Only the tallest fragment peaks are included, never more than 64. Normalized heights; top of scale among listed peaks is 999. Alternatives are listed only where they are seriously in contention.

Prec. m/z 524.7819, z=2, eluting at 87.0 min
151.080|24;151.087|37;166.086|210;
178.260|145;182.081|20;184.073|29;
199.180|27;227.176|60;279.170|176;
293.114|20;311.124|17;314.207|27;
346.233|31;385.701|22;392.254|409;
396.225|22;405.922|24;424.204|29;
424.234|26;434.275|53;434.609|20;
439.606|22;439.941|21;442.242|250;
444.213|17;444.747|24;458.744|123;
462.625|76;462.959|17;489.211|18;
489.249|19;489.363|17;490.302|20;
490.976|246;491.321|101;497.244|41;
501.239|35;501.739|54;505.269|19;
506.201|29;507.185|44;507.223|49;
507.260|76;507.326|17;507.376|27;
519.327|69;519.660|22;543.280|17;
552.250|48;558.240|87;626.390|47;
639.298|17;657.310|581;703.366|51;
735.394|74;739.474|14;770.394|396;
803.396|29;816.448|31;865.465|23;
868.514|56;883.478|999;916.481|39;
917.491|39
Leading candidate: IEADEVLLF
Confidence: 0.99
Molecular formula: C49H77N9O16
Calculated monoisotopic mass: 1047.5488 Da
Error: +0.4 ppm
Explained intensity: 58%
Backbone bonds with an ion: 5 of 8
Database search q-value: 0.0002
Observed mass: 1047.549 Da
Residues whose order the peaks leave open: I1-A3, D4-E5
Ions assigned: y1 166.086, int(LL-CO) 199.180, int(LL) 227.176, y2 279.170, y3 392.254, y4 491.321, b5 558.240, b6-H2O 639.298, b6 657.310, y6 735.394, b7 770.394, b8-H2O 865.465, b8 883.478

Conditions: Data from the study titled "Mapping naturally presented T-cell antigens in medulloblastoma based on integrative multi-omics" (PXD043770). The sample is from Homo sapiens. Conditions of this sample: material: brain tumor tissue; clinical group: medulloblastoma; extract: HLA class I immunoprecipitation (W6/32). A protease was not used on the sample before the peptides were measured. Instrument = Orbitrap Fusion Lumos; fragmentation = CID.